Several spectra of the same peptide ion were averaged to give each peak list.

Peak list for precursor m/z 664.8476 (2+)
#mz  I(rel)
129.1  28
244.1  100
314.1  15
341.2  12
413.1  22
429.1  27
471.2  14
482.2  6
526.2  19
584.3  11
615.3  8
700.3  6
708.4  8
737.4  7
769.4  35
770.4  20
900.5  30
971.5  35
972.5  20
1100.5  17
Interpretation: DLEAMANLNIPK, 99%
Matched intensity: 72%
Bonds covered: 7 of 11
Interpreted peaks: y1-18 (129.1), y2 (244.1), b4 (429.1), y4 (471.2), y5 (584.3), y7 (769.4), y7 iso1 (770.4), y8 (900.5), y9 (971.5), y10 (1100.5)

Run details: The sample was sourced from Zea mays. Which fragmentation method? HCD. The fragment scans are low resolution (about ±0.5 m/z).